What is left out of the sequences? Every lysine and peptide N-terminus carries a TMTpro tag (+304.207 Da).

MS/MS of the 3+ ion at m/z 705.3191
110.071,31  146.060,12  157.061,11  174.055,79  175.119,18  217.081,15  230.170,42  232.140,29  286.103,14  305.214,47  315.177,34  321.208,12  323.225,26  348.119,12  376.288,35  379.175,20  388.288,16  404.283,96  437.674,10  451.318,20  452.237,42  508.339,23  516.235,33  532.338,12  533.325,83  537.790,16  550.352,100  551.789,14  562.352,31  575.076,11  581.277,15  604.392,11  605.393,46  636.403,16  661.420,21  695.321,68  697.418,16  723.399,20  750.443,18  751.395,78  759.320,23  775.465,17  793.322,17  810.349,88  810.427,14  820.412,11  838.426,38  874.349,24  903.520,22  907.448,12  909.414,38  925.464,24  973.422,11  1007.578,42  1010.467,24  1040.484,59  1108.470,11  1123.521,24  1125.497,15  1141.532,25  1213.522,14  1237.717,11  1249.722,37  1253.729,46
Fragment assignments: 175.119 [y1 +R] | 232.140 [y2 +G] | 379.175 [y3 +M[+15.9949]] | 516.235 [y4 +H] | 759.320 [y6 +NE] | 874.349 [y7 +D] | 437.674 [y7^2+] | 973.422 [y8 +V] | 404.283 [b1 +V] | 533.325 [b2 +E] | 751.395 [b3 +W[+31.9898]] | 838.426 [b4 +S] | 925.464 [b5 +S] | 1040.484 [b6 +D] | 1141.532 [b7 +T] | 315.177 [y3-64] | 452.237 [y4-64] | 581.277 [y5-64] | 695.321 [y6-64] | 810.349 [y7-64] | 909.414 [y8-64] | 1010.467 [y9-64] | 1125.497 [y10-64] | 820.412 [b4-18] | 907.448 [b5-18] | 1123.521 [b7-18] | 376.288 [a1] | 723.399 [a3] | 810.427 [a4] | 110.071 [immonium H] | 305.214 [cleaved tag]
Proposed peptides: {"VEW[+31.9898]SSDTVDNEHM[+15.9949]GR": "90%"}
Modified residues: dioxidation on W3 and oxidation on M13
Formula: C80[13C]7H133N23[15N]2O34S
Mass error: +0.6 ppm
Bond coverage: 13 of 14
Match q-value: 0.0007
Species: Mus musculus
Observed mass: 2112.935 Da
Order taken from the database: N10-E11

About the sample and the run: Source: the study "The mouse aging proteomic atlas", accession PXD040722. The biological source of the sample is Mus musculus. Sample conditions: strain: C57BL/6J; genotype: wild type; mixed in run: ages 6, 15, 24 and 30 months. Cleavage enzyme: trypsin. Data were collected on Orbitrap Fusion Lumos.